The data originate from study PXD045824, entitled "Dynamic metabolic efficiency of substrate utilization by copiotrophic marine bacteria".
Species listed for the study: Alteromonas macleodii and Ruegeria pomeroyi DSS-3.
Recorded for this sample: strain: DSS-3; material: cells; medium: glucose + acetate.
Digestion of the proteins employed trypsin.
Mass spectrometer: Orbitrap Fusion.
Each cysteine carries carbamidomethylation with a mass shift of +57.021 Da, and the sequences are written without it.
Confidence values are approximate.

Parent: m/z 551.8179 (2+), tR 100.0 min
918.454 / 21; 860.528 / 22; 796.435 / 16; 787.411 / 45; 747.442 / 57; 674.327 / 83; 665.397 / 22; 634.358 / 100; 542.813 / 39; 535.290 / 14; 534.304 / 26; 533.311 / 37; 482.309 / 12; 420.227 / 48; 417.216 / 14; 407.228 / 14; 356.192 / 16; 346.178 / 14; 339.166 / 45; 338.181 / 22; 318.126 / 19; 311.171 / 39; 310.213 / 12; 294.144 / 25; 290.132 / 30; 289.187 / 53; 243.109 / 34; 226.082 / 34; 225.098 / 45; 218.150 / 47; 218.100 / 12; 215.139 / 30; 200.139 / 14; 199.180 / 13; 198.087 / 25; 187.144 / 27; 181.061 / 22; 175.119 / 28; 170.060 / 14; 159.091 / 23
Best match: QNLLTLMAAK (0.99)
Modified residues: none
Theoretical neutral mass: 1101.6216 Da
Bond coverage: 7 of 9
Protein match: Transcriptional regulator, GntR family (SPOA0261, Q5LKW8)
Organism: Ruegeria pomeroyi
Residues whose order the peaks leave open: Q1-N2, A9-K10
Fragment assignments: y2 at 218.150 | y3 at 289.187 | y4 at 420.227 | y5 at 533.311 | y6 at 634.358 | y7 at 747.442 | y8 at 860.528 | b2 at 243.109 | b3 at 356.192 | y2-H2O at 200.139 | b2-H2O at 225.098 | b2-NH3 at 226.082 | b3-H2O at 338.181 | b3-NH3 at 339.166 | b6-H2O at 665.397 | b7-H2O at 796.435 | precursor-H2O²⁺ at 542.813 | int(LT-CO) at 187.144 | int(LT) at 215.139 | int(TLM) at 346.178 | int(TLMA) at 417.216